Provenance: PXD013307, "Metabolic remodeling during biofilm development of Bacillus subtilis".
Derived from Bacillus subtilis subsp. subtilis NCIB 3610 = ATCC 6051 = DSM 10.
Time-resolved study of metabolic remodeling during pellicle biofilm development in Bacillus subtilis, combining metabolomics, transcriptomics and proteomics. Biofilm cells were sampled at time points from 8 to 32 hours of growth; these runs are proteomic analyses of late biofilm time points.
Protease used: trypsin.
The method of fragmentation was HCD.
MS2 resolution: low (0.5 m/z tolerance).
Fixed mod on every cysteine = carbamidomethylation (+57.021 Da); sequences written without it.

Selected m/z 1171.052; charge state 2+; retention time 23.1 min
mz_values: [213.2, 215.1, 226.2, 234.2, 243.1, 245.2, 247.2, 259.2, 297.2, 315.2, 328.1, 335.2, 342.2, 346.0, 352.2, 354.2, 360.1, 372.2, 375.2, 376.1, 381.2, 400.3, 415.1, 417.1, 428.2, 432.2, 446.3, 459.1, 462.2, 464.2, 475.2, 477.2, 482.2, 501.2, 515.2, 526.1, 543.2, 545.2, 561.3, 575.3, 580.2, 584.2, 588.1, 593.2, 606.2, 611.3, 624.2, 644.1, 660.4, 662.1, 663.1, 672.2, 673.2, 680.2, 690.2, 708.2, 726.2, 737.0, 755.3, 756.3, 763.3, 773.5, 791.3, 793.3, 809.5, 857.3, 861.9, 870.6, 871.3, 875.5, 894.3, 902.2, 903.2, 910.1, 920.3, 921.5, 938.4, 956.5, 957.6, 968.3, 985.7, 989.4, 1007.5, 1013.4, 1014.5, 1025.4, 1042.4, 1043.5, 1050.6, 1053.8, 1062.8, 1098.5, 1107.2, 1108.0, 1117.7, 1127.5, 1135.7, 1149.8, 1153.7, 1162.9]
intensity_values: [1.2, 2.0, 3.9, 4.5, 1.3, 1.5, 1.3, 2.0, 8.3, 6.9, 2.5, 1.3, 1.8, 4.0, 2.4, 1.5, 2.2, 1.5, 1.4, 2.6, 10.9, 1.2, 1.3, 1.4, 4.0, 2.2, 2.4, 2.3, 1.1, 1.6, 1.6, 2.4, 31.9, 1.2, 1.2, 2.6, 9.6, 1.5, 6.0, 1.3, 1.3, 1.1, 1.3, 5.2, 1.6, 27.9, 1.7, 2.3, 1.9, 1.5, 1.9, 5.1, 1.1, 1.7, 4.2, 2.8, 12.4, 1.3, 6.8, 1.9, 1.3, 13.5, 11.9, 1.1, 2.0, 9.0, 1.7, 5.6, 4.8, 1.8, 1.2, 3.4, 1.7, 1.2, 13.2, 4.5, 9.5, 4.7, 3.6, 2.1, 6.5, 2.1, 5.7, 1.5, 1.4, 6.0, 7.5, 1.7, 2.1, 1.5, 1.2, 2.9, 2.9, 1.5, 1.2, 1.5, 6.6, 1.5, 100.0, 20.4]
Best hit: ELEETPKADQEDYRQYQAK
Confidence: strong
Other candidates: none in contention
Modified residues: none | Molecular formula: C100H153N27O38 | Explained intensity: 9% | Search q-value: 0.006 | Protein: Small ribosomal subunit protein bS1 homolog (ypfD, P38494) | Organism: Bacillus subtilis | Order not shown by the fragments: E1-D12, Y13-Y16, Q17-K19
What each peak is: 1162.9 (precursor-NH3 2+), 938.4 (y(7)-H2O), 956.5 (y(7)), 346.0 (y(3)), 957.6 (y(7) isotope), 328.1 (y(3)-H2O)